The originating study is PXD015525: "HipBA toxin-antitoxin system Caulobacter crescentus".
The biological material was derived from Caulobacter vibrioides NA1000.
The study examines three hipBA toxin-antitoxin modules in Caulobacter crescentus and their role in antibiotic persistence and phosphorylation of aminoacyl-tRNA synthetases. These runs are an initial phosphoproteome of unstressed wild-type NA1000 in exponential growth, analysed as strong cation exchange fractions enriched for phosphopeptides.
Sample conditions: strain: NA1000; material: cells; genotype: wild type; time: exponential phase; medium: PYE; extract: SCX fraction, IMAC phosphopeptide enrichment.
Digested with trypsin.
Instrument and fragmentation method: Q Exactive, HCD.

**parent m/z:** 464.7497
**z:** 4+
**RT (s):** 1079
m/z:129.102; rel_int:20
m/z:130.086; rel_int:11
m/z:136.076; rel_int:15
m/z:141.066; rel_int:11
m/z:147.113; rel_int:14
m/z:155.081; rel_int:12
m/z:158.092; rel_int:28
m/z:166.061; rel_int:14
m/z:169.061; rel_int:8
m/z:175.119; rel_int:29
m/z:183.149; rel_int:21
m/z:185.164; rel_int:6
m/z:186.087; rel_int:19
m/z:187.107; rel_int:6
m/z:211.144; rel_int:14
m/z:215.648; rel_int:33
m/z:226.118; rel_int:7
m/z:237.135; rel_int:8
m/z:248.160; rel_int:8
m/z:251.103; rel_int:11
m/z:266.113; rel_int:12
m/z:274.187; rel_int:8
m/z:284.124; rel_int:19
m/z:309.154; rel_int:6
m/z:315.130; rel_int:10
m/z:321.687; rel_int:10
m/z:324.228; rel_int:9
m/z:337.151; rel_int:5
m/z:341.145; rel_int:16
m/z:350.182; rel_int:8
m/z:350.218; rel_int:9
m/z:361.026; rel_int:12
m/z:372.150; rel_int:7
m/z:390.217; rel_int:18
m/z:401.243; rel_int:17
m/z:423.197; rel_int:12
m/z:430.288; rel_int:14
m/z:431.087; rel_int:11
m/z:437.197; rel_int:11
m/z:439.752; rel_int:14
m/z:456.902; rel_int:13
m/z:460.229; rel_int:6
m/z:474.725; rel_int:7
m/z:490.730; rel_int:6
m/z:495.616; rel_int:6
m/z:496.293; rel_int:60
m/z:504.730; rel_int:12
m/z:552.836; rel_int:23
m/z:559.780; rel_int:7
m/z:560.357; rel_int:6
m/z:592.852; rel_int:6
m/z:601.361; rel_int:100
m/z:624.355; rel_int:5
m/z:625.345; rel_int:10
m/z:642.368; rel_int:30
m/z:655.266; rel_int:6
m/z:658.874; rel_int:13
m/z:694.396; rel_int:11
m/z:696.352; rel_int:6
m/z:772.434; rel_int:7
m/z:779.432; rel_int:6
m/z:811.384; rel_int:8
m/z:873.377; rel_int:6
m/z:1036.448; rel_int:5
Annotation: int(GP) = 155.081 | a2 = 158.092 | b2-17 = 169.061 | y1 = 175.119 | int(PI-28) = 183.149 | b2 = 186.087 | int(PI) = 211.144 | y3^2 = 215.648 | int(GPA) = 226.118 | int(VH) = 237.135 | int(EGP-18) = 266.113 | int(EGP) = 284.124 | b3 = 315.130 | y5^2 = 321.687 | int(PII) = 324.228 | int(GPAD) = 341.145 | int(IVH) = 350.218 | b4 = 372.150 | y6^2 = 390.217 | y10^3 = 401.243 | y3 = 430.288 | y7^2 = 439.752 | y13^3 = 495.616 | y8^2 = 496.293 | y9^2 = 552.836 | int(PIIVH) = 560.357 | y10-17^2 = 592.852 | y10^2 = 601.361 | y5-18 = 624.355 | y5-17 = 625.345 | y5 = 642.368 | b7 = 655.266 | y11^2 = 658.874 | y12^2 = 694.396 | y6 = 779.432
Ranking: {"NAEGPADPIIVHPDVRR": 0.99}
Modified residues: none
Chemical formula: C80H130N26O25
Calculated monoisotopic mass: 1854.9700 Da
Share of listed intensity explained: 69%
Protein match: 3-methylmercaptopropionyl-CoA dehydrogenase (CCNA_00078, A0A0H3C3Q3)
Organism: Caulobacter vibrioides